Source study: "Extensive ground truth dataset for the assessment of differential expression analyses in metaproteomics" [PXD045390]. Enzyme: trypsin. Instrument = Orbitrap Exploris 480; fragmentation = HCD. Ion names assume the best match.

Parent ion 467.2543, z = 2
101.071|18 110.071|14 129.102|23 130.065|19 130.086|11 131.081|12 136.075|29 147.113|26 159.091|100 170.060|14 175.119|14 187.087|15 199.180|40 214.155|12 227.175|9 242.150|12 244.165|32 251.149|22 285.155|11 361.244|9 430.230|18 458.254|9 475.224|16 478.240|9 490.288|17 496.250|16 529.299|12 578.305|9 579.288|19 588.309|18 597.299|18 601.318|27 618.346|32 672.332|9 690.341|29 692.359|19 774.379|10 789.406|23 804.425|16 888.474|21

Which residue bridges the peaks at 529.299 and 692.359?
The spacing comes out at 163.060. That corresponds to tyrosine (Y), residue mass 163.063.

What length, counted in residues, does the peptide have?
8 residues long.

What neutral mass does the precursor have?
932.494 Da, from (m/z − 1.00728) × 2.

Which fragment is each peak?
a1	101.071
y1-H2O	129.102
y1-NH3	130.086
imm(Y)	136.075
y1	147.113
a2	214.155
b2	242.150
y2	244.165
y4	430.230
parent-H2O++	458.254
y5	529.299
b6-H2O	672.332
b6	690.341
y6	692.359

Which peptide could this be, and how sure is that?
QLYVGEPK
Match confidence: 99%
Looks chimeric with: LHSSATWQETLK (3+), giving b2 251.149, y3 361.244, y4 490.288, b5 496.250, b6 597.299, y5 618.346, y6 804.425